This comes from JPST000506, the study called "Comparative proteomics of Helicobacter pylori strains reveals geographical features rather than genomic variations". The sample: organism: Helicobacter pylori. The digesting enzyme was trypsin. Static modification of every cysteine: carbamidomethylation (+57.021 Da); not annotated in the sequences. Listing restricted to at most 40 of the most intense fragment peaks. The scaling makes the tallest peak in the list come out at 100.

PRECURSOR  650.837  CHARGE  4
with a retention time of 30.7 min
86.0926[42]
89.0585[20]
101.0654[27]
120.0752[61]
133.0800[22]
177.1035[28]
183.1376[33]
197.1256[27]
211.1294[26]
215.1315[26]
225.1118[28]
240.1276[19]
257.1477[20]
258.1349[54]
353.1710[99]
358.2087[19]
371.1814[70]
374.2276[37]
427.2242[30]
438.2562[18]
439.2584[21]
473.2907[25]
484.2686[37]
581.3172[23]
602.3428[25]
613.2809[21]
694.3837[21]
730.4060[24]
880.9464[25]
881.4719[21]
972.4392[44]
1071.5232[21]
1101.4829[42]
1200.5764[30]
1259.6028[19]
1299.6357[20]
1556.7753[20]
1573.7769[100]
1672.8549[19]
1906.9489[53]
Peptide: ELQIPLFSVEAIRENMQEVVQK, probable, 90%
Molecular formula: C115H190N30O36S; Neutral mass: 2599.319 Da; Order not shown by the fragments: E1-Q3, F7-S8, E10-M16, E18-K22
Fragment annotation: 602.34 is y5, 730.41 is y6, 1573.78 is y13, 1672.85 is y14, 1906.95 is y16, 371.18 is b3, 484.27 is b4, 581.32 is b5, 1556.78 is y13-NH3, 353.17 is b3-H2O, 358.21 is int. PLF, 86.09 is immonium L/I